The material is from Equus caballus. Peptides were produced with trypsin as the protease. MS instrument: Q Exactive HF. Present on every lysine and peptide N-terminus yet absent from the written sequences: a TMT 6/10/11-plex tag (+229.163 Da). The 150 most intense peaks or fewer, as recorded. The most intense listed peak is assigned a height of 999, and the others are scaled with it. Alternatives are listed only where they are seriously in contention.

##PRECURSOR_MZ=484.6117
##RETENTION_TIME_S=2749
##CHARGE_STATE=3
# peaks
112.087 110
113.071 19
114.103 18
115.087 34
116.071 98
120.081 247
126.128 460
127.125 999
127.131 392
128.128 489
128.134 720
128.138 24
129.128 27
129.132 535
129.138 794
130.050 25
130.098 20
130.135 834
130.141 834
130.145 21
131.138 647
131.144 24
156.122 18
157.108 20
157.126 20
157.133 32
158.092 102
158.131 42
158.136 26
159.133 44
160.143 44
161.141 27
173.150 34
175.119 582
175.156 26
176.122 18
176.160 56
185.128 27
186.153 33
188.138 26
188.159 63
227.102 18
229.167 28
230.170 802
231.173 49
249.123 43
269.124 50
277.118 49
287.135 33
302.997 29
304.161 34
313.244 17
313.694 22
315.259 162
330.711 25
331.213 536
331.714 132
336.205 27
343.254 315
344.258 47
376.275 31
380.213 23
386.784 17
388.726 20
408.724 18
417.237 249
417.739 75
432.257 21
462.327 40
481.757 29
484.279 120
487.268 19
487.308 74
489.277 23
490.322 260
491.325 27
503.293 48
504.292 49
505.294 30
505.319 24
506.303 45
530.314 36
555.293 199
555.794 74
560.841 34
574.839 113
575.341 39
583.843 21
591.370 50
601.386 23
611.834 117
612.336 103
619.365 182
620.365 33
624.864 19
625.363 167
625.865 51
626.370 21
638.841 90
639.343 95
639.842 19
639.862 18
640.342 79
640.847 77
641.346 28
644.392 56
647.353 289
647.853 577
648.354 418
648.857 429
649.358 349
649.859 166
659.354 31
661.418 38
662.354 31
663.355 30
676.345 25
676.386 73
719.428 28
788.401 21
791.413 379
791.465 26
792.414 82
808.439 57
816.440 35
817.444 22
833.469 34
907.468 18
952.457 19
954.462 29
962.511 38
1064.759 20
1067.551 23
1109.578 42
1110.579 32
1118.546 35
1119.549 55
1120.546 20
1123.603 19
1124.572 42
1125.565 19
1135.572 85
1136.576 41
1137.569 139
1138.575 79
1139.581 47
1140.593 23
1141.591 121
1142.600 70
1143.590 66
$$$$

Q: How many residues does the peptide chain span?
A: A total of 8 residues.

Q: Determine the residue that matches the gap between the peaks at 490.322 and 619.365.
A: The two peaks differ by 129.043; this matches glutamate (E), residue mass 129.043.

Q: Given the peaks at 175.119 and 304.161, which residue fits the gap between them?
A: A difference of 129.042 is observed; it matches glutamate (E), residue mass 129.043.

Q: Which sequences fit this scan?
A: LFEGDKER
Certainty: firm
Other possibilities: none in contention

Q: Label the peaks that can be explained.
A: 127.125 = reporter ion, 130.135 = reporter ion, 130.141 = reporter ion, 230.170 = tag ion, 129.138 = reporter ion, 128.134 = reporter ion, 131.138 = reporter ion, 175.119 = y1, 331.213 = y3^2, 129.132 = reporter ion, 128.128 = reporter ion, 126.128 = reporter ion, 127.131 = reporter ion, 791.413 = b5, 343.254 = b1, 490.322 = b2, 417.237 = y5^2, 120.081 = imm(F), 555.293 = y7^2, 619.365 = b3, 315.259 = a1, 331.714 = y3^2 13C, 574.839 = b6^2, 112.087 = imm(R-NH3), 158.092 = y1-NH3, 792.414 = b5 13C, 417.739 = y5^2 13C, 487.308 = int. KE, 555.794 = y7^2 13C, 676.386 = b4, 644.392 = y3-NH3, 591.370 = a3, 277.118 = int. FE, 231.173 = tag ion 13C, 344.258 = b1 13C, 249.123 = int. FE-CO, 1109.578 = y7, 462.327 = a2, 575.341 = b6^2 13C, 661.418 = y3, 962.511 = y6, 530.314 = int. GDK, 816.440 = y5-NH3, 304.161 = y2, 833.469 = y5, 620.365 = b3 13C, 287.135 = y2-NH3, 1110.579 = y7 13C, 659.354 = int. EGDK, 481.757 = y6^2, 491.325 = b2 13C, 129.128 = reporter ion, 131.144 = reporter ion, 128.138 = reporter ion, 380.213 = y4-NH3^2, 817.444 = y5-NH3 13C, 130.145 = reporter ion, 157.108 = y1-H2O, 388.726 = y4^2, 408.724 = y5-NH3^2, 176.122 = y1 13C

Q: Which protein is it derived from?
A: Glucose-6-phosphate isomerase (GPI, A0A9L0SXU9), residues 117 to 124.

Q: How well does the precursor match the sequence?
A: The deviation from the calculated m/z of 484.6135 is -3.6 ppm.

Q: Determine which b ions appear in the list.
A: b1, b2, b3, b4, b5 and b6.

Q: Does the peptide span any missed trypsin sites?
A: The missed-cleavage count is 1, with no cut after K6.